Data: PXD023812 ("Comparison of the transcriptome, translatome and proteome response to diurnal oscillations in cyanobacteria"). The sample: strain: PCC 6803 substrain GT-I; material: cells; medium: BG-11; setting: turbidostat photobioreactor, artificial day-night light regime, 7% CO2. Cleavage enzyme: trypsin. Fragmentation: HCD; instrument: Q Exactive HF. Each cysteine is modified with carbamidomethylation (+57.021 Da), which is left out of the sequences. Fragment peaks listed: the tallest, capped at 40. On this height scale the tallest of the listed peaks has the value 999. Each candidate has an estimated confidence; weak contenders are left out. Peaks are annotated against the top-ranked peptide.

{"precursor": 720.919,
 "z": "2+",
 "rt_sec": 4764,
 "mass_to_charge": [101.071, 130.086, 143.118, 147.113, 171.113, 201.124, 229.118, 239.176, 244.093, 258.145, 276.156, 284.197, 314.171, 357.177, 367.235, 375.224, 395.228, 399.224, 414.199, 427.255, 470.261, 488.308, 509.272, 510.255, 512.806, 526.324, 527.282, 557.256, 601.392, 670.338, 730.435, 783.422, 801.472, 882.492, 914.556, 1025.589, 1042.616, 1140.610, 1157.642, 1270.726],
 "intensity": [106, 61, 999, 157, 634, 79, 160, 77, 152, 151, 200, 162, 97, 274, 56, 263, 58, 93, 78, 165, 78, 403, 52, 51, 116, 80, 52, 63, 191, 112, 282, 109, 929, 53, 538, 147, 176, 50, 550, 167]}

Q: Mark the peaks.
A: 143.118: a2; 801.472: y7; 171.113: b2; 1157.642: y10; 914.556: y8; 488.308: y4; 730.435: y6; 357.177: internal LDQ; 375.224: y3; 276.156: y2; 601.392: y5; 1042.616: y9; 1270.726: y11; 427.255: internal LAEI; 284.197: b3; 229.118: internal LD; 147.113: y1; 244.093: internal DQ; 258.145: y2-H2O; 1025.589: y9-NH3; 512.806: y9-H2O^2; 101.071: imm(Q); 314.171: internal LAE; 399.224: b4; 201.124: internal LD-CO; 470.261: internal ILDQ; 130.086: y1-NH3; 509.272: b5-H2O; 527.282: b5; 510.255: b5-NH3; 1140.610: y10-NH3

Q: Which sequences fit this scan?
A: GILDQLAEILVEK
Certainty: secure, 99%

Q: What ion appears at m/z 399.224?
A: Ion b4 is the peak at m/z 399.224: the first 4 residues (GILD), charge 1+.

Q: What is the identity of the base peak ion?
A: The m/z 143.118 peak is a2, meaning the first 2 residues (GI), charge 1+, minus CO.

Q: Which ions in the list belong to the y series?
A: y1, y2, y3, y4, y5, y6, y7, y8, y9, y10 and y11.

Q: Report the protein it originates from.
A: ATP-dependent zinc metalloprotease FtsH 3 (ftsH3, P72991), residues 581 to 593.